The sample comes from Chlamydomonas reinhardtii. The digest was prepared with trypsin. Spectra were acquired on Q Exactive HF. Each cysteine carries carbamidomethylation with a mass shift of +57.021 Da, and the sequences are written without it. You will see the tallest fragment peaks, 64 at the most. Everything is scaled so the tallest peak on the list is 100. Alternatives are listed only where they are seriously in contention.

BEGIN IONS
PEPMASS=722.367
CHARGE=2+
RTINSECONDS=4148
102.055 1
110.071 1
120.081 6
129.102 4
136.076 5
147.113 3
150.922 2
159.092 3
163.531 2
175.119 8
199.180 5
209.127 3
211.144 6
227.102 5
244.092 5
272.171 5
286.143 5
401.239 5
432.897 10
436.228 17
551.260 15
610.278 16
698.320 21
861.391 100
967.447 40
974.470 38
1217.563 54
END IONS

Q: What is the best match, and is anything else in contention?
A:
1. ILDQLYFDNFR (99%)

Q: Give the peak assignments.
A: 861.391 [y6], 1217.563 [y9], 974.470 [y7], 698.320 [y5], 436.228 [y3], 551.260 [y4], 175.119 [y1], 120.081 [imm F], 199.180 [a2], 136.076 [imm Y], 244.092 [internal DQ]

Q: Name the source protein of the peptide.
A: SERRATE/Ars2 C-terminal domain-containing protein (CHLRE_13g575900v5, A0A2K3D001), residues 505 to 515.

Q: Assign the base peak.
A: m/z 861.391 = y6; the last 6 residues (YFDNFR), charge 1+.

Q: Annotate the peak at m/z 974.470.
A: m/z 974.470 is identified as y7, representing the last 7 residues (LYFDNFR), charge 1+.

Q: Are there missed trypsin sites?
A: Count: 0.